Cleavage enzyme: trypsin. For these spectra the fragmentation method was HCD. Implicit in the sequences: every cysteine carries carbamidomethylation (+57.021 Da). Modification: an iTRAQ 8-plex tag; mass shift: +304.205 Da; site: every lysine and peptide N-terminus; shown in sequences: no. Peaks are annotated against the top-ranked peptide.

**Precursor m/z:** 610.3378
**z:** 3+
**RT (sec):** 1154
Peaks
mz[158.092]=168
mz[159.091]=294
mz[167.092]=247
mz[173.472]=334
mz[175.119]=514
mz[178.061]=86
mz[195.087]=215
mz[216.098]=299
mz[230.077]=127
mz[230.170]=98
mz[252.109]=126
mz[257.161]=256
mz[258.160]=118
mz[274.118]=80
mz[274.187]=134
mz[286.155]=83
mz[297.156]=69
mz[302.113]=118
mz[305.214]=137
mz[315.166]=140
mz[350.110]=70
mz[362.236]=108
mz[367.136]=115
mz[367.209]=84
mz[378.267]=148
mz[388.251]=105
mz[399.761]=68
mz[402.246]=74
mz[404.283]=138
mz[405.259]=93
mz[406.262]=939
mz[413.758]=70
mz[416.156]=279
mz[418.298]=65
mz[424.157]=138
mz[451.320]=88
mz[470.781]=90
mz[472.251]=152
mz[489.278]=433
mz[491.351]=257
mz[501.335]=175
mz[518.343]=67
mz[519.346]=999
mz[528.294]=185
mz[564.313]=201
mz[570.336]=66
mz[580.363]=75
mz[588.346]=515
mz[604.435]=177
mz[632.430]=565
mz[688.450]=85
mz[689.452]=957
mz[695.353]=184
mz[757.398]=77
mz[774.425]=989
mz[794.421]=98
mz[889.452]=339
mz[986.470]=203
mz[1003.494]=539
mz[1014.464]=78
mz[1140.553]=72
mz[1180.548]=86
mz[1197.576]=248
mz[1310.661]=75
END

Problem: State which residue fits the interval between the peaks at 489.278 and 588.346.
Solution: The residue matching the gap of 99.068 is valine (V), residue mass 99.068.

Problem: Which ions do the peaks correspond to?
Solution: y1 +R (175.12), y2 +V (274.19), y3 +Q (402.25), y4 +S (489.28), y5 +V (588.35), y6 +W (774.43), y7 +D (889.45), y8 +N (1003.49), y9 +H (1140.55), y10 +G (1197.58), y11 +L (1310.66), b1 +T (406.26), b2 +L (519.35), b3 +L (632.43), b4 +G (689.45), b5(2+) +H (413.76), b6(2+) +N (470.78), b7(2+) +D (528.29), y1-NH3 (158.09), y2-NH3 (257.16), y4-NH3 (472.25), y5-H2O (570.34), y6-NH3 (757.40), y8-NH3 (986.47), y10-NH3 (1180.55), b2-H2O (501.34), a1 (378.27), a2 (491.35), a3 (604.44), int GH-CO (167.09), int GH (195.09), int SQ (216.10), int ND (230.08), int HN (252.11), int WV-CO (258.16), int DW-CO (274.12), int WV (286.16), int VSQ-H2O (297.16), int DW (302.11), int VSQ (315.17), int HND (367.14), int NDW (416.16), int GHND (424.16), imm W (159.09), whole tag (305.21)

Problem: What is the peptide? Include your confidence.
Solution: TLLGHNDWVSQVR 0.99

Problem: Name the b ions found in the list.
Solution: b1, b2, b3, b4, b5, b6 and b7.

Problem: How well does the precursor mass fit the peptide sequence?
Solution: The theoretical m/z is 610.3372, which gives an error of +0.9 ppm.

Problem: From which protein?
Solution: Small ribosomal subunit protein RACK1 (ASC1, P38011), residues 143 to 155.